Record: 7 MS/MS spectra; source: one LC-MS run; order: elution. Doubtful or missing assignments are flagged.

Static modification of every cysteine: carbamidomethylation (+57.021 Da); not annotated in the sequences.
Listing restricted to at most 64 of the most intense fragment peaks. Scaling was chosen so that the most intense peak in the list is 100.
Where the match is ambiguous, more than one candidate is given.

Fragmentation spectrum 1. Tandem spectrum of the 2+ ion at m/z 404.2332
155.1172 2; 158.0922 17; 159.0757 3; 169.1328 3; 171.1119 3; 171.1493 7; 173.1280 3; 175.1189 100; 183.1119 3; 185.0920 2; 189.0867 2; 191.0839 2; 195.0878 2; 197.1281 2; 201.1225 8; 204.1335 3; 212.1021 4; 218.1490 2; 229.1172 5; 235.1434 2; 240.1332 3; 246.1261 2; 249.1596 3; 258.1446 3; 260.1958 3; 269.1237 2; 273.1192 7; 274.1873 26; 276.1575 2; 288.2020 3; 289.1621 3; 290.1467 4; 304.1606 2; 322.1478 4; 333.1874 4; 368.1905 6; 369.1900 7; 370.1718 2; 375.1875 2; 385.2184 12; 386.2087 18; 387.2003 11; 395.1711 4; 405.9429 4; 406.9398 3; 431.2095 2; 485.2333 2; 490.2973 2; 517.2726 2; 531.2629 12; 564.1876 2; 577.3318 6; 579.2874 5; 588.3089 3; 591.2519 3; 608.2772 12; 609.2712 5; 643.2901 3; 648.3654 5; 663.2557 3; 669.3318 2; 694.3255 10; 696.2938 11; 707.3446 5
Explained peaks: nothing assigned
Match: no confident match

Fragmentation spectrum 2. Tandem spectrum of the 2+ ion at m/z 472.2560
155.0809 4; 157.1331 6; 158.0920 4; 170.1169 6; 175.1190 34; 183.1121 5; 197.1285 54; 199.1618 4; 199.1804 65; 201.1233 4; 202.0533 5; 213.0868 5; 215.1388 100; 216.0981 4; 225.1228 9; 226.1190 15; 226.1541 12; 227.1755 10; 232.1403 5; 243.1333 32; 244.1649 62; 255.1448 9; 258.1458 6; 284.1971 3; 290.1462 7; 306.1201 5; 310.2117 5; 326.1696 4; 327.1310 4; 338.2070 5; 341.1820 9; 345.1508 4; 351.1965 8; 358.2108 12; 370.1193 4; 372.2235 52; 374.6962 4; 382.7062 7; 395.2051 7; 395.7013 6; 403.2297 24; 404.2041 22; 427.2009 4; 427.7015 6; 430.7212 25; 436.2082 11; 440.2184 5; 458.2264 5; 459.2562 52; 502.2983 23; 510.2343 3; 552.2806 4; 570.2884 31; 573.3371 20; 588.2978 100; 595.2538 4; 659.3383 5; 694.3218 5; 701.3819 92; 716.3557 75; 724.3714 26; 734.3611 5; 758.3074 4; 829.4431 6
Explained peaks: 244.16 is y2 +PK; 358.21 is y3 +N; 459.26 is y4 +T; 588.30 is y5 +E; 701.38 is y6 +I; 351.20 is y6++; 243.13 is b2 +EI; 226.15 is y2-H2O; 341.18 is y3-NH3; 570.29 is y5-H2O; 225.12 is b2-H2O; 338.21 is b3-H2O; 215.14 is a2; 199.18 is internal II-CO; 216.10 is internal TN; 227.18 is internal II; 458.23 is internal IETN
Match: EIIETNPK - high
Explained intensity: 52%
Cleavages seen: 5 of 7

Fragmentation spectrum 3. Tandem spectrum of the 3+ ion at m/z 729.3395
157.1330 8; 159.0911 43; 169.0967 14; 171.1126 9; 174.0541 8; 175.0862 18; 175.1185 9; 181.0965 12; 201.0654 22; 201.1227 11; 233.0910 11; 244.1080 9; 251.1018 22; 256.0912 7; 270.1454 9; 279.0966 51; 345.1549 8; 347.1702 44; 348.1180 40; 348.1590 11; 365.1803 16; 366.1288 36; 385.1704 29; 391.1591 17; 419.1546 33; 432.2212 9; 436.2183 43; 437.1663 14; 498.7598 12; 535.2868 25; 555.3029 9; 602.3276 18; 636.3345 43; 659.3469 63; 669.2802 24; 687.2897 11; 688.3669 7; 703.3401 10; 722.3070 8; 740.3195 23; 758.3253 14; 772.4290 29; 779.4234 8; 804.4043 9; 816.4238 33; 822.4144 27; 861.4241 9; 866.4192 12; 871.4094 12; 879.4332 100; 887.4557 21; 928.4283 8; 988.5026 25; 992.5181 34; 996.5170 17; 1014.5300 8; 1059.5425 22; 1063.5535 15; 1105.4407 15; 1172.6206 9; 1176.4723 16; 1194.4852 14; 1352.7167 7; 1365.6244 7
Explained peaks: nothing assigned
Match: no reliable match
Part of the spectrum fits: IPSAVGYQPTLATDLGGLQER [z=3] - 175.12 is y1; 432.22 is y3; 602.33 is y5; 659.35 is y6; 688.37 is b7; 772.43 is y7; 816.42 is b8; 887.46 is y8; 988.50 is y9; 1014.53 is b10; 1059.54 is y10; 1172.62 is y11

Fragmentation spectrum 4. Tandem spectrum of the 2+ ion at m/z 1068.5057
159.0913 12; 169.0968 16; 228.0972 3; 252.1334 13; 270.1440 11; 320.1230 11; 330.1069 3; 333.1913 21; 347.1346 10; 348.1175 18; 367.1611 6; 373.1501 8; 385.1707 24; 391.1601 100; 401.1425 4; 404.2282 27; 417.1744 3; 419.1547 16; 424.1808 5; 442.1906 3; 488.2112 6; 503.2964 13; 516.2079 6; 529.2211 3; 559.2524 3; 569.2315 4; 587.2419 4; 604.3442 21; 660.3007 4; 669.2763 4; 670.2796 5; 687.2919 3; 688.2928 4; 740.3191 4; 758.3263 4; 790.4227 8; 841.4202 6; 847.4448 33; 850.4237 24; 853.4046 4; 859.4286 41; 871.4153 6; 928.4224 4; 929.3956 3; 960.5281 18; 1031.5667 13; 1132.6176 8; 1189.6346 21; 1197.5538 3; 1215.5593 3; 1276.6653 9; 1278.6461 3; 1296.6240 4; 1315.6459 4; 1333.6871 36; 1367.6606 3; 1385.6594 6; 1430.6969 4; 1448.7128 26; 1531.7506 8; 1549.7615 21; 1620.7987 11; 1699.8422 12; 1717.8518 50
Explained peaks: nothing assigned
Match: no reliable match

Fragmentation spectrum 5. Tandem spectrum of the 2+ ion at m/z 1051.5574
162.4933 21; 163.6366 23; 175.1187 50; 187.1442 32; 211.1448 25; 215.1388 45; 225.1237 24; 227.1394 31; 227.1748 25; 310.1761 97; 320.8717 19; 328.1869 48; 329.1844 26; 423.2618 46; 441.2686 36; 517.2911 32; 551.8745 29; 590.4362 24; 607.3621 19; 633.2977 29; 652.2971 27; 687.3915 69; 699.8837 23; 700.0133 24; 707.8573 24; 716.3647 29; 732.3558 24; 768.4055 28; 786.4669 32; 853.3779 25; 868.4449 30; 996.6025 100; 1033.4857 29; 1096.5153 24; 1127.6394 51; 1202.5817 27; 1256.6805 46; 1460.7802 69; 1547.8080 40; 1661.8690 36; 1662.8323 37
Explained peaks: nothing assigned
Match: no peptide assigned

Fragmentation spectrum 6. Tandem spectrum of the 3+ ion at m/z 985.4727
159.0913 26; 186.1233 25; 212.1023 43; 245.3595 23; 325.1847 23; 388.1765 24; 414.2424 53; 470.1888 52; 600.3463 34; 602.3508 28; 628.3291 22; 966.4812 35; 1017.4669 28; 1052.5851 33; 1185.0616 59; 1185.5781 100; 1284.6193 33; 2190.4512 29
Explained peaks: nothing assigned
Match: unassigned

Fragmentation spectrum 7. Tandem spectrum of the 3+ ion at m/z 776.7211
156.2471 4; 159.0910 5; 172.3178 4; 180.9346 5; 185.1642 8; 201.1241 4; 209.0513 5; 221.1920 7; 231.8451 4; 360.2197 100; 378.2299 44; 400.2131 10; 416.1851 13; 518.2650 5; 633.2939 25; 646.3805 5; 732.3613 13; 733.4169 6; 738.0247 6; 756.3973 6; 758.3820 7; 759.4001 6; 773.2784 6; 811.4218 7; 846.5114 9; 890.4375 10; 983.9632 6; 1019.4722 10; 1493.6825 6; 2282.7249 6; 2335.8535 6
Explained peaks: nothing assigned
Match: none found

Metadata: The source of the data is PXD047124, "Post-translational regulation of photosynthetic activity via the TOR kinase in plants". Origin (species): Nicotiana benthamiana. The sample: material: leaf; treatment: biotin labelling; time: 30 min; extract: streptavidin enrichment of biotinylated proteins. Protease used: trypsin. The mass spectrometer used was Q Exactive, with HCD as the fragmentation method.